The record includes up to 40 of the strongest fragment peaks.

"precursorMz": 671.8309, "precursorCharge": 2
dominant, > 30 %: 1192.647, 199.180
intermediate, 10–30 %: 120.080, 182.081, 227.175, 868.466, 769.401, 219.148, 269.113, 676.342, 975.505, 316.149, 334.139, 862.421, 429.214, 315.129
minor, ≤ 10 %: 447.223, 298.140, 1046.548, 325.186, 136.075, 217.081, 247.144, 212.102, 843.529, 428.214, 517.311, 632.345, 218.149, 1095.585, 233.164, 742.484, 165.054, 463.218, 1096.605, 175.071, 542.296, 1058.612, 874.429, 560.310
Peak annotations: F immonium 120.080, Y immonium 136.075, y(1)+ 182.081, y(2)+ 269.113, int DIS-H2O 298.140, int AQD 315.129, int DIS 316.149, b(3)+ 334.139, int LAQD 428.214, b(4)-H2O+ 429.214, b(4)+ 447.223, b(5)-H2O+ 542.296, b(5)+ 560.310, b(8)+ 874.429
Call: EGFLLAQDISSY
Conf.: near certain
Molecular formula: C61H91N13O21
Calculated monoisotopic mass: 1341.6452 Da
Precursor mass error: +1.5 ppm
Backbone bonds with an ion: 6 of 11
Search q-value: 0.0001
Neutral mass: 1341.647 Da
Stretches of unproven order: E1-F3, A6-D8, I9-S10

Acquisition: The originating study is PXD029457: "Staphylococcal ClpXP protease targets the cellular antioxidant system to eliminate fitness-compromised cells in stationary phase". Biological source: Staphylococcus aureus. Proteins were subjected to digestion with trypsin. Which instrument? Orbitrap Fusion Lumos.